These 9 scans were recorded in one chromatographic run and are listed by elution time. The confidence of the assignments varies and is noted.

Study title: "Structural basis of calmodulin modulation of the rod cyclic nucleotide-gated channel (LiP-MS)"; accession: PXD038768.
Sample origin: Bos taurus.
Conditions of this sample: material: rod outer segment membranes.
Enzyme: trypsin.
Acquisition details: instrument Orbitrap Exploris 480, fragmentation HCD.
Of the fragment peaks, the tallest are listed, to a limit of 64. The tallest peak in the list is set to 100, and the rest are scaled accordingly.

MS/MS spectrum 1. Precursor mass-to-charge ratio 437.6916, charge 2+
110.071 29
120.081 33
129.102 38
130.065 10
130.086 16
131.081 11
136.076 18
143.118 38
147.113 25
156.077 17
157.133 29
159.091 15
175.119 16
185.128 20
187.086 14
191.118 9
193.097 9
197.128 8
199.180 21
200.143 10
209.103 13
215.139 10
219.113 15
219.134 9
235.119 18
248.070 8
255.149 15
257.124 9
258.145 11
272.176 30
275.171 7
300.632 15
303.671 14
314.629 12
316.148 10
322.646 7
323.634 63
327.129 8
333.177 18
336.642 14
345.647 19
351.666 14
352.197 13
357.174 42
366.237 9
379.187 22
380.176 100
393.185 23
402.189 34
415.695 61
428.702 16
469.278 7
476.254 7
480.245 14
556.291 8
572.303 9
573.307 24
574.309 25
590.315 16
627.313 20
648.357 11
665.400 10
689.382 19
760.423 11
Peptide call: SC[+57.0215]FFGEK
ID confidence: medium, 65%
Other possibilities: none in contention
Observed mass: 873.369 Da
What each peak is:
* 120.081 = F immonium
* 129.102 = y1-H2O
* 130.086 = y1-NH3
* 147.113 = y1
* 248.070 = b2
* 258.145 = y2-H2O
* 316.148 = y3-NH3
* 333.177 = y3
* 480.245 = y4
* 627.313 = y5

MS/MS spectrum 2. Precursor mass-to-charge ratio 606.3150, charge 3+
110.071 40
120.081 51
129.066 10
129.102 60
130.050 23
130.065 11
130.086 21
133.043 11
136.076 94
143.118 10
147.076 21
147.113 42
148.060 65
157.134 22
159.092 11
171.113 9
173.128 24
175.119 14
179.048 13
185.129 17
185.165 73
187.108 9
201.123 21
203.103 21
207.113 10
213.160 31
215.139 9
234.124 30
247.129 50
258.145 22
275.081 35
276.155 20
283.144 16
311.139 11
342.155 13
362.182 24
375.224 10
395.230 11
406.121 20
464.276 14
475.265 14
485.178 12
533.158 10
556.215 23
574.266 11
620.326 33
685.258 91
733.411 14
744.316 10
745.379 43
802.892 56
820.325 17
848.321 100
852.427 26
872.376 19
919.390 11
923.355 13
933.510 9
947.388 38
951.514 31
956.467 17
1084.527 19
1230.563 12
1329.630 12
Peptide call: IVDVRDEEQISSAVEK
ID confidence: high, 99%
Other possibilities: none in contention
Modified residues: none; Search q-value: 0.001; Protein's organism: Bos taurus; Observed mass: 1815.923 Da; Termini: one end was not made by the enzyme
What each peak is:
* 129.102 = y1-H2O
* 130.086 = y1-NH3
* 147.113 = y1
* 185.165 = a2
* 213.160 = b2
* 258.145 = y2-H2O
* 276.155 = y2
* 375.224 = y3
* 620.326 = y6
* 733.411 = y7
* 745.379 = y13²⁺
* 802.892 = y14²⁺
* 852.427 = y15²⁺
* 956.467 = b8
* 1084.527 = b9

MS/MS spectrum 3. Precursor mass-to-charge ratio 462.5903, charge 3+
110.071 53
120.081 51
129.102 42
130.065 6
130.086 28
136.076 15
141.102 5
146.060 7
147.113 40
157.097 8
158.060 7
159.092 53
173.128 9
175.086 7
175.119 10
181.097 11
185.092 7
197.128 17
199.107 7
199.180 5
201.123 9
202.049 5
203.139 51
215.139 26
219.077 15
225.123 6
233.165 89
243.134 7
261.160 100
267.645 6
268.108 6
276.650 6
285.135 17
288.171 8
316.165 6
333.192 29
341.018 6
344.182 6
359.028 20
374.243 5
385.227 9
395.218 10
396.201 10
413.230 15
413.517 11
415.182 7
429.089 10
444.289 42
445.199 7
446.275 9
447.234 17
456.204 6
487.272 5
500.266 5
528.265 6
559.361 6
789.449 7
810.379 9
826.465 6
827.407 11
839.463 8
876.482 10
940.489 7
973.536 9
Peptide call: KFHPSTEIIWK
ID confidence: high, 99%
Other possibilities: none in contention
Modified residues: none; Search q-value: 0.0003; Protein's organism: Bos taurus; Observed mass: 1384.749 Da; Termini: one end was not made by the enzyme
What each peak is:
* 110.071 = H immonium
* 120.081 = F immonium
* 129.102 = y1-H2O
* 130.086 = y1-NH3
* 147.113 = y1
* 159.092 = W immonium
* 316.165 = y2-NH3
* 333.192 = y2
* 344.182 = int. TEI
* 395.218 = b3-H2O
* 396.201 = b3-NH3
* 413.230 = b3
* 415.182 = int. PSTE
* 446.275 = y3
* 487.272 = y8²⁺
* 528.265 = int. PSTEI
* 559.361 = y4
* 789.449 = y6
* 810.379 = b7-NH3
* 827.407 = b7
* 876.482 = y7
* 940.489 = b8
* 973.536 = y8

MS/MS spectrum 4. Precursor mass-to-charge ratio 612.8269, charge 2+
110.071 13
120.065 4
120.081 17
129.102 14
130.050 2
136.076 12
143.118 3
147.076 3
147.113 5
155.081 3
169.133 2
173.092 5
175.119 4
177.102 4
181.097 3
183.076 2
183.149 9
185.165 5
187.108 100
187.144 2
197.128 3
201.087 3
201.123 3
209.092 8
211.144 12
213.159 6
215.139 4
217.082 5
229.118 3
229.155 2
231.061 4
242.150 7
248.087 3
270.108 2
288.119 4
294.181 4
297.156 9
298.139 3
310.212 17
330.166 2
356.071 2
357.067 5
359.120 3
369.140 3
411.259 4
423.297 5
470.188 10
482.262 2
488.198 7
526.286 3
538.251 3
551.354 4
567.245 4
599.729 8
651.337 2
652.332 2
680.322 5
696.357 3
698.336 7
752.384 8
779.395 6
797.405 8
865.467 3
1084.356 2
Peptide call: EAADTPIVIQPA
ID confidence: fairly high, 90%
Other possibilities: none in contention
Modified residues: none; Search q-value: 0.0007; Protein's organism: Bos taurus; Observed mass: 1223.639 Da; Termini: one end was not made by the enzyme
What each peak is:
* 173.092 = a2
* 183.076 = b2-H2O
* 187.108 = y2
* 201.087 = b2
* 270.108 = int. ADT-H2O
* 288.119 = int. ADT
* 297.156 = y3-H2O
* 298.139 = y3-NH3
* 310.212 = int. PIV
* 369.140 = b4-H2O
* 411.259 = int. TPIV
* 423.297 = int. PIVI
* 470.188 = b5-H2O
* 488.198 = b5
* 551.354 = int. PIVIQ
* 567.245 = b6-H2O
* 680.322 = b7-H2O
* 698.336 = b7
* 779.395 = b8-H2O
* 797.405 = b8

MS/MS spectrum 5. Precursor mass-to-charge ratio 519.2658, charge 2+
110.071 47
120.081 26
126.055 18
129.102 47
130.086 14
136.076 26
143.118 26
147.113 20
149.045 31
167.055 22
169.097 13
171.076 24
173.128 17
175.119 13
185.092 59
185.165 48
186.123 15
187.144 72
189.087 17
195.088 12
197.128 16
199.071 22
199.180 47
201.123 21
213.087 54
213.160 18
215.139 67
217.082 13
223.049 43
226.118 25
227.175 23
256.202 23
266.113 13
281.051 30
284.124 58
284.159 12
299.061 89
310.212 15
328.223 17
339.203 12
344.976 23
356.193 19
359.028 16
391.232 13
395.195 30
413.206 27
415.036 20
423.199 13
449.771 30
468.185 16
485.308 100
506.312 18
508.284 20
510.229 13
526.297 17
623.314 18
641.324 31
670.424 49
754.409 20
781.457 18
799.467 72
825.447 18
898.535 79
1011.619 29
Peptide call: DPALDLGHSL
ID confidence: high, 99%
Other possibilities: none in contention
Modified residues: none; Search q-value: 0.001; Protein's organism: Bos taurus; Observed mass: 1036.517 Da; Termini: one end was not made by the enzyme
What each peak is:
* 110.071 = H immonium
* 185.092 = a2
* 201.123 = y2-H2O
* 213.087 = b2
* 266.113 = b3-H2O
* 284.124 = b3
* 356.193 = y3
* 423.199 = int. DLGH
* 508.284 = y5-H2O
* 526.297 = y5
* 623.314 = y6-H2O
* 641.324 = y6
* 754.409 = y7
* 825.447 = y8

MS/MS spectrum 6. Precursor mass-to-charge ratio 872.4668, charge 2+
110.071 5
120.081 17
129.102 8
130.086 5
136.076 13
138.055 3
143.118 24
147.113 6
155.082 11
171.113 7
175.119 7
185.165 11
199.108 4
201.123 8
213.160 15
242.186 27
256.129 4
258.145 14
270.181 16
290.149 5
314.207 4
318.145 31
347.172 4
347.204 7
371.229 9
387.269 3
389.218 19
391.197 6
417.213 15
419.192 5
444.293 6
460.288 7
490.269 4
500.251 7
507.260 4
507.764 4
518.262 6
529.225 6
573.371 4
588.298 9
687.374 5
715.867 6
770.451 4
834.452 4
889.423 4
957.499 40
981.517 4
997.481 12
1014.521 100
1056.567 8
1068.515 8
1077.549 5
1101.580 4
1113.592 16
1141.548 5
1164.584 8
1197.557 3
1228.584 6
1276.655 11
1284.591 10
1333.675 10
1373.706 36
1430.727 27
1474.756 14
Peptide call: LVTPGYVPTEQD[+57.0215]VLR
ID confidence: low, 60%
Other possibilities: none in contention
Observed mass: 1742.919 Da
What each peak is:
* 136.076 = Y immonium
* 175.119 = y1
* 185.165 = a2
* 213.160 = b2
* 256.129 = int. TPG
* 314.207 = b3
* 318.145 = int. PGY
* 387.269 = y3
* 417.213 = int. PGYV
* 419.192 = int. TPGY
* 507.764 = y8²⁺
* 529.225 = int. EQD[+57.0215]V
* 687.374 = y5
* 715.867 = y12²⁺
* 1014.521 = y8
* 1113.592 = y9
* 1276.655 = y10
* 1333.675 = y11
* 1430.727 = y12

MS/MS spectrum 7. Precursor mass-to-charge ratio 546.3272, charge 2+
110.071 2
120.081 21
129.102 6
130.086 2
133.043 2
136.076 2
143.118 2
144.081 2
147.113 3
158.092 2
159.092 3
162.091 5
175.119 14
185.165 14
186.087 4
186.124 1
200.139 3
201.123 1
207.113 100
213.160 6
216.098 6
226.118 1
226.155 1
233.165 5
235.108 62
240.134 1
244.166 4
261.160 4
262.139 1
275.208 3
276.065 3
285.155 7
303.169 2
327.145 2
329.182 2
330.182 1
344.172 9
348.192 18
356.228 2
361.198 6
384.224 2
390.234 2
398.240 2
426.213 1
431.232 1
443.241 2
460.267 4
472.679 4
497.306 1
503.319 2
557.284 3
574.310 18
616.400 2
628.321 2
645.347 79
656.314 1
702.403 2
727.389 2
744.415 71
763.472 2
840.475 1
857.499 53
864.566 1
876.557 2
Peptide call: TNLFILDKK
ID confidence: fairly high, 90%
Other possibilities: none in contention
Modified residues: none; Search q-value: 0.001; Observed mass: 1090.640 Da; Termini: one end was not made by the enzyme
What each peak is:
* 120.081 = F immonium
* 129.102 = y1-H2O
* 130.086 = y1-NH3
* 147.113 = y1
* 216.098 = b2
* 275.208 = y2
* 329.182 = b3
* 390.234 = y3
* 503.319 = y4
* 616.400 = y5
* 763.472 = y6
* 876.557 = y7

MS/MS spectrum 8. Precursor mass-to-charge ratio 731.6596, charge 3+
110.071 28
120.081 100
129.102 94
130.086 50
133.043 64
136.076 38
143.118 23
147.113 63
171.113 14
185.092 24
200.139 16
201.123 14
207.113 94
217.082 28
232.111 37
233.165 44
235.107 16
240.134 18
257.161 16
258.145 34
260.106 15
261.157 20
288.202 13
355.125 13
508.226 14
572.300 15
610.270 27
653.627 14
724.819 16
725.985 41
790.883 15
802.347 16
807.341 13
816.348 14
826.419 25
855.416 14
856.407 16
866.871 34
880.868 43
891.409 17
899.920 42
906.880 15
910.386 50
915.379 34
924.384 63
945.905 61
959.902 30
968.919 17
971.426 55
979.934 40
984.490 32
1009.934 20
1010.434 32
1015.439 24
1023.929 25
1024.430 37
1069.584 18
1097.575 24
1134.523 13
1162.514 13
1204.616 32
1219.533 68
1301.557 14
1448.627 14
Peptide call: SFC[+57.0215]SMAGPNLIAIGSSESAQK plus a calcium ion in place of two protons (+37.947 Da), site not determined
ID confidence: low, 40%
Other possibilities: none in contention
Observed mass: 2191.957 Da
What each peak is:
* 120.081 = F immonium
* 129.102 = y1-H2O
* 130.086 = y1-NH3
* 133.043 = C(cam) immonium
* 147.113 = y1
* 207.113 = a2
* 235.107 = b2
* 257.161 = y2-H2O
* 258.145 = y2-NH3
* 260.106 = int. MAG
* 508.226 = y10²⁺
* 653.627 = y19³⁺
* 725.985 = precursor-NH3³⁺
* 790.883 = y16²⁺
* 856.407 = y17²⁺
* 891.409 = y18-NH3²⁺
* 899.920 = y18²⁺
* 971.426 = y19-NH3²⁺
* 979.934 = y19²⁺
* 1015.439 = y10

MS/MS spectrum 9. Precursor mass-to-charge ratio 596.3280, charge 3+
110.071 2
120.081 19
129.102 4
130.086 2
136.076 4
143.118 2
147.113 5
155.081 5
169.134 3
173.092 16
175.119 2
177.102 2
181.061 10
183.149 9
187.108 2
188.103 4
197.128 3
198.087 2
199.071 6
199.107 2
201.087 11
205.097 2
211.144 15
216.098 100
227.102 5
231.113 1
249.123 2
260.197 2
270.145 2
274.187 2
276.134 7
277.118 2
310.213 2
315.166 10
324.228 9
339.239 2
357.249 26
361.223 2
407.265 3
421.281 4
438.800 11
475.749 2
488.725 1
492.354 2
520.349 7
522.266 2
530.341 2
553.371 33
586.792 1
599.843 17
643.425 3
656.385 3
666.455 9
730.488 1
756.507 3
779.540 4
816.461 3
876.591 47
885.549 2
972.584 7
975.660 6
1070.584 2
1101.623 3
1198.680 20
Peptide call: AEAGFLPESELLNLRK
ID confidence: high, 99%
Other possibilities: none in contention
Modified residues: none; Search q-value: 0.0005; Protein's organism: Bos taurus; Observed mass: 1785.962 Da; Termini: one end was not made by the enzyme
What each peak is:
* 120.081 = F immonium
* 129.102 = y1-H2O
* 130.086 = y1-NH3
* 147.113 = y1
* 173.092 = a2
* 201.087 = b2
* 276.134 = int. AGF
* 530.341 = y4
* 599.843 = y10²⁺
* 643.425 = y5
* 656.385 = y11²⁺
* 756.507 = y6
* 885.549 = y7
* 972.584 = y8
* 1101.623 = y9
* 1198.680 = y10